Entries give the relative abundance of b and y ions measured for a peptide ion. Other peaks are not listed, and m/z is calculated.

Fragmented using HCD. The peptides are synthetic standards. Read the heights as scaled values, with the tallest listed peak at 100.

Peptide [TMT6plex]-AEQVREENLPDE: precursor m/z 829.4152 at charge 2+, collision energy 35
263.087 [10](y2) 301.207 [12](b1) 360.140 [63](y3) 430.250 [16](b2)
471.764 [6](b6^2+) 473.224 [6](y4) 536.285 [23](b7^2+) 558.308 [13](b3)
593.307 [60](b8^2+) 649.849 [42](b9^2+) 657.377 [12](b4) 698.375 [12](b10^2+)
755.889 [100](b11^2+) 813.478 [2](b5) 942.521 [1](b6) 1001.453 [3](y8)
1071.563 [3](b7) 1185.606 [6](b8) 1228.580 [4](y10) 1298.690 [7](b9)
1357.623 [3](y11)

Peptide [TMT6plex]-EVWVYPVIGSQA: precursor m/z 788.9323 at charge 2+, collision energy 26
218.114 [10](y2) 305.146 [4](y3) 362.167 [6](y4) 458.281 [4](b2)
475.251 [15](y5) 644.361 [8](b3) 671.372 [18](y7) 743.429 [42](b4)
834.436 [7](y8) 906.492 [100](b5) 1003.545 [3](b6) 1102.613 [70](b7)
1215.698 [34](b8) 1272.719 [10](b9) 1359.751 [12](b10)

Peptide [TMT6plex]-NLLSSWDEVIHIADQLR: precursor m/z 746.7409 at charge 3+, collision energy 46
175.119 [47](y1) 288.203 [6](y2) 344.213 [64](b1) 416.262 [64](y3)
426.738 [5](y7^2+) 457.297 [100](b2) 531.289 [11](y4) 570.381 [75](b3)
602.326 [45](y5) 657.413 [54](b4) 715.410 [44](y6) 744.445 [43](b5)
852.469 [35](y7) 930.525 [6](b6) 965.553 [17](y8) 1045.552 [50](b7)
1174.594 [24](b8) 1193.664 [2](y10) 1273.663 [4](b9)

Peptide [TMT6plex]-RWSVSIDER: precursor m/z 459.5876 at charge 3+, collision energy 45
175.119 [100](y1) 193.639 [13](b1^2+) 286.679 [2](b2^2+) 304.162 [79](y2)
330.195 [8](b3^2+) 379.729 [3](b4^2+) 386.271 [10](b1) 419.188 [10](y3)
423.245 [13](b5^2+) 532.273 [3](y4) 537.301 [7](b7^2+) 619.305 [14](y5)
659.383 [4](b3) 718.373 [4](y6) 758.451 [3](b4) 805.405 [6](y7)
845.483 [5](b5) 991.484 [3](y8)

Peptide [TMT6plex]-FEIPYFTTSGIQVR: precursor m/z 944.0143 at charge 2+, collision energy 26
175.119 [12](y1) 274.187 [1](y2) 377.239 [17](b1) 402.246 [3](y3)
506.281 [62](b2) 515.330 [1](y4) 572.352 [2](y5) 619.365 [100](b3)
634.835 [1](y11^2+) 659.383 [2](y6) 716.418 [3](b4) 760.431 [3](y7)
861.479 [7](y8) 879.481 [7](b5) 1008.547 [5](y9) 1026.550 [5](b6)
1127.597 [3](b7) 1171.611 [3](y10) 1228.645 [1](b8) 1268.663 [79](y11)
1315.677 [1](b9) 1372.699 [1](b10) 1381.747 [14](y12) 1485.783 [3](b11)
1510.790 [8](y13) 1613.841 [2](b12) 1712.910 [2](b13)

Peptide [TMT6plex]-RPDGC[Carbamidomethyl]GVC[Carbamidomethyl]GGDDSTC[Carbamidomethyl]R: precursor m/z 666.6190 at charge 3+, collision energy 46
175.119 [66](y1) 193.639 [9](b1^2+) 299.679 [100](b3^2+) 328.190 [10](b4^2+)
335.150 [15](y2) 386.271 [21](b1) 408.205 [25](b5^2+) 436.197 [9](y3)
436.716 [38](b6^2+) 486.250 [10](b7^2+) 523.229 [85](y4) 566.265 [10](b8^2+)
594.776 [5](b9^2+) 598.351 [29](b3) 623.287 [4](b10^2+) 638.256 [41](y5)
655.372 [7](b4) 680.800 [17](b11^2+) 738.314 [11](b12^2+) 753.283 [6](y6)
810.305 [10](y7) 815.403 [7](b5) 867.326 [29](y8) 872.425 [23](b6)
971.493 [6](b7) 1027.357 [20](y9) 1400.499 [4](y13)

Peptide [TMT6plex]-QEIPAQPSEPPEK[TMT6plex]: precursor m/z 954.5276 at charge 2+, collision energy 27
358.229 [10](b1) 376.276 [13](y1) 487.271 [36](b2) 600.355 [100](b3)
602.371 [6](y3) 654.854 [5](y10^2+) 697.408 [3](b4) 699.424 [81](y4)
711.396 [2](y11^2+) 768.445 [7](b5) 828.466 [3](y5) 896.504 [36](b6)
915.498 [2](y6) 1012.551 [35](y7) 1080.589 [2](b8) 1140.610 [2](y8)
1209.631 [19](b9) 1211.647 [1](y9) 1308.700 [29](y10) 1421.784 [2](y11)
1550.826 [1](y12)

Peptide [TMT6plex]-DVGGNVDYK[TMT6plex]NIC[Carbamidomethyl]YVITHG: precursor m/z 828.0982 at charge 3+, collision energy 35
213.098 [100](y2) 314.146 [50](y3) 345.197 [26](b1) 427.230 [12](y4)
444.266 [11](b2) 501.287 [6](b3) 526.298 [4](y5) 558.308 [5](b4)
672.351 [23](b5) 703.888 [23](b9^2+) 760.909 [45](b10^2+) 771.420 [9](b6)
798.924 [6](y11^2+) 817.451 [32](b11^2+) 886.447 [38](b7) 897.466 [55](b12^2+)
978.998 [54](b13^2+) 1020.015 [5](y16^2+) 1028.532 [43](b14^2+) 1049.510 [4](b8)
1085.074 [15](b15^2+) 1135.598 [6](b16^2+)

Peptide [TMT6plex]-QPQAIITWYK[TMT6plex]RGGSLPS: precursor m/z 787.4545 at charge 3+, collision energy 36
203.103 [48](y2) 316.187 [2](y3) 358.229 [100](b1) 583.340 [8](b3)
597.346 [3](y9^2+) 654.377 [23](b4) 690.385 [6](y10^2+) 740.909 [6](y11^2+)
767.461 [15](b5) 797.451 [6](y12^2+) 853.993 [6](y13^2+) 880.545 [5](b6)
889.512 [4](y14^2+) 953.541 [3](y15^2+) 979.572 [3](b13^2+) 981.593 [4](b7)
1002.067 [63](y16^2+) 1023.088 [6](b14^2+) 1030.621 [3](y8) 1079.630 [3](b15^2+)
1193.684 [5](y9) 1379.763 [3](y10) 1480.811 [5](y11)

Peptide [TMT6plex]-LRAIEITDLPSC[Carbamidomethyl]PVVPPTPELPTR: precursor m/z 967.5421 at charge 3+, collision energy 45
175.119 [18](y1) 250.181 [2](b2^2+) 276.167 [2](y2) 342.242 [1](b4^2+)
343.254 [9](b1) 356.703 [6](y6^2+) 373.219 [14](y3) 406.763 [13](b5^2+)
463.305 [5](b6^2+) 486.303 [27](y4) 499.355 [8](b2) 504.280 [4](y9^2+)
513.829 [4](b7^2+) 570.393 [3](b3) 571.343 [100](b8^2+) 615.346 [5](y5)
627.885 [15](b9^2+) 676.411 [7](b10^2+) 683.477 [2](b4) 712.399 [22](y6)
719.927 [2](b11^2+) 812.519 [18](b5) 813.446 [4](y7) 910.499 [18](y8)
925.603 [2](b6) 1007.552 [50](y9) 1026.651 [4](b7) 1106.620 [7](y10)
1141.678 [97](b8) 1205.689 [4](y11) 1254.762 [10](b9) 1302.742 [9](y12)

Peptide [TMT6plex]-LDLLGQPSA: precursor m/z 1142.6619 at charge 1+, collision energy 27
274.140 [3](y3) 343.254 [4](b1) 458.281 [17](b2) 571.365 [14](b3)
684.449 [29](b4) 741.471 [15](b5) 869.529 [100](b6) 966.582 [2](b7)
1053.614 [5](b8)

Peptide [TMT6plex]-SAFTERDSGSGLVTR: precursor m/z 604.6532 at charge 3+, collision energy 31
175.119 [65](y1) 276.167 [9](y2) 317.202 [8](b1) 375.235 [9](y3)
388.239 [10](b2) 461.253 [30](b6^2+) 488.319 [4](y4) 518.767 [58](b7^2+)
524.281 [64](y10^2+) 535.308 [23](b3) 545.341 [15](y5) 562.283 [8](b8^2+)
588.802 [8](y11^2+) 590.793 [3](b9^2+) 632.373 [15](y6) 634.309 [5](b10^2+)
636.355 [24](b4) 639.326 [3](y12^2+) 662.820 [38](b11^2+) 689.394 [28](y7)
712.860 [7](y13^2+) 719.362 [100](b12^2+) 748.379 [20](y14^2+) 765.398 [36](b5)
768.896 [92](b13^2+) 776.426 [47](y8) 819.420 [67](b14^2+) 891.453 [41](y9)

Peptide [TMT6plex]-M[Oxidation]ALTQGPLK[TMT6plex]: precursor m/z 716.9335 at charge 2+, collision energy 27
376.276 [74](y1) 377.206 [66](b1) 448.243 [34](b2) 561.327 [66](b3)
586.413 [37](y3) 643.434 [100](y4) 662.374 [37](b4) 771.493 [58](y5)
790.433 [53](b5) 847.455 [29](b6) 872.540 [89](y6) 985.624 [21](y7)
1056.661 [39](y8) 1057.591 [32](b8)